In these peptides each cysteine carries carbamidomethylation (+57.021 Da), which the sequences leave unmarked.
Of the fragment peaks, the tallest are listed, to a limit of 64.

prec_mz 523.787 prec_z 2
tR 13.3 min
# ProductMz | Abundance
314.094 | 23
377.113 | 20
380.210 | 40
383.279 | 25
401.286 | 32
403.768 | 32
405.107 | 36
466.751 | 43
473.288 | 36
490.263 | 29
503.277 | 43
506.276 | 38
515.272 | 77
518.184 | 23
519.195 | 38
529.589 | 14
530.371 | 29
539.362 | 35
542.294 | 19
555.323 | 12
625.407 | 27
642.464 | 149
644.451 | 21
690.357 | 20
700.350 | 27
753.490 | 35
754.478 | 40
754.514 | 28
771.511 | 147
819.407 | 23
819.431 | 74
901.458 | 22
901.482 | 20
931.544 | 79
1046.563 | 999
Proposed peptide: DCEILIRK (prob. 99%)
Modified residues: only the fixed ones | Monoisotopic mass: 1045.5590 Da | Matched intensity: 69% | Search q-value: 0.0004 | Residues the ladder does not order: L5-K8
Assignments:
1046.563: parent+
642.464: y5+
771.511: y6+
931.544: y7+
515.272: parent-NH3++
754.478: y6-NH3+
405.107: b3+
753.490: y6-H2O+
383.279: internal LIR
518.184: b4+
377.113: a3+

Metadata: Source organism: Nicotiana benthamiana. The sample was digested using trypsin.